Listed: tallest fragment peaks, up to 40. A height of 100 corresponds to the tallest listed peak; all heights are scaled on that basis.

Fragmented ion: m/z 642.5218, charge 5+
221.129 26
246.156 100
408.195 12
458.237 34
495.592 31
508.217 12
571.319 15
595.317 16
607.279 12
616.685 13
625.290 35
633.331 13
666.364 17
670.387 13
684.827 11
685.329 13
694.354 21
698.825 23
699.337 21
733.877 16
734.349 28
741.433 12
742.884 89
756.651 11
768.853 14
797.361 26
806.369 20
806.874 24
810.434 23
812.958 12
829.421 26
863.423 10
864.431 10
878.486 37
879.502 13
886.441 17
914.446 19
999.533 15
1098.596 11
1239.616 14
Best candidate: LAADGFHHWVDFASGLPTGDHVHAVLPDAR
How sure: 90%
Formula: C146H210N42O41 | Calculated monoisotopic mass: 3207.5639 Da | Precursor mass error: +2.7 ppm | Share of listed intensity explained: 62% | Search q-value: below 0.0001 | Source protein: Methyltransferase (MXAN_2293, Q1DA09) | Residues the ladder does not order: L1-D11, S14-G15, T18-V22, P27-D28, A29-R30
Peak annotations: y2 = 246.156, y4 = 458.237, y5 = 571.319, y6 = 670.387, y7 = 741.433, y8 = 878.486, y13++ = 694.354, y14++ = 742.884, y14+++ = 495.592, b11++ = 625.290, b12++ = 698.825, b13++ = 734.349, b15++ = 806.369, y14-H2O++ = 733.877, b14-H2O++ = 768.853, b15-H2O++ = 797.361, int(PTGDH) = 508.217, b15++ M+1 = 806.874

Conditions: Organism(s): Myxococcus xanthus DK 1622. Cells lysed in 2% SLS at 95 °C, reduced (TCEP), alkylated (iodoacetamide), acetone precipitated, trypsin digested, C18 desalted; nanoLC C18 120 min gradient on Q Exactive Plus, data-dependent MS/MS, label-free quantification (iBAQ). Recorded for this sample: strain: DK1622 derivative. Peptides were generated by digestion with trypsin.